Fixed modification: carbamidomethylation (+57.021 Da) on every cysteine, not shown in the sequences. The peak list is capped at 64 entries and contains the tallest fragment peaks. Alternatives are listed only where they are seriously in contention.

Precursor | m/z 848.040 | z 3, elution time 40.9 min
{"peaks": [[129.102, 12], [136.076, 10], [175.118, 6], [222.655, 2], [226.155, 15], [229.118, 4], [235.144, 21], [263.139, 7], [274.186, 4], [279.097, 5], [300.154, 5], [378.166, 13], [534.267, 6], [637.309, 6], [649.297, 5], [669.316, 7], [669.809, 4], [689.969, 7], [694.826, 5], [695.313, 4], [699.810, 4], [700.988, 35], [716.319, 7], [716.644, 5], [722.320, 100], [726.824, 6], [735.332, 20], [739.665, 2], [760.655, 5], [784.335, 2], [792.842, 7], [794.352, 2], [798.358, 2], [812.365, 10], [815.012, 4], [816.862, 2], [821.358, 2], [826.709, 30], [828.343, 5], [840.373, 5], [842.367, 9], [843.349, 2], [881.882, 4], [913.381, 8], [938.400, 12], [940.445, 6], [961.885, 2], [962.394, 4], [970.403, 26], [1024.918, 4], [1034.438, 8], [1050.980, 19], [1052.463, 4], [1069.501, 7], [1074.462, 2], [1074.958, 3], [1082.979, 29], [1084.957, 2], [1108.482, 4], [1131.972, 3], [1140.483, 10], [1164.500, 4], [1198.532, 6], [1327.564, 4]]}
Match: VYDPKNEEDDM(ox)VEMEEERLR (possible); VYDPKNEEDDMVEM(ox)EEERLR (possible)
The fragments leave the site open.
From protein: Nucleobindin-2 (NUCB2, P80303) | Location: 277-296 | Species: Homo sapiens | Neutral mass: 2541.098 Da
Matched peaks (first sequence): {"136.076": "Imm-Y", "175.118": "y1+", "222.655": "y3++", "235.144": "a2+", "263.139": "b2+", "378.166": "b3+", "637.309": "y10-CH4SO++", "669.316": "y10++", "694.826": "y11-CH4SO++", "722.320": "y17+++", "726.824": "y11++", "784.335": "y12++", "815.012": "y19+++", "826.709": "parent-CH4SO+++", "842.367": "parent-NH3+++", "913.381": "y14++", "938.400": "y15-CH4SO++", "961.885": "y15-NH3++", "962.394": "y15-NH3++ iso1", "970.403": "y15++", "1034.438": "y16++", "1050.980": "y17-CH4SO++", "1074.462": "y17-NH3++", "1074.958": "y17-NH3++ iso1", "1082.979": "y17++", "1108.482": "y18-CH4SO++", "1131.972": "y18-NH3++", "1140.483": "y18++"}

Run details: The sample originates from Homo sapiens. enzyme=trypsin. Peptides were fragmented with HCD.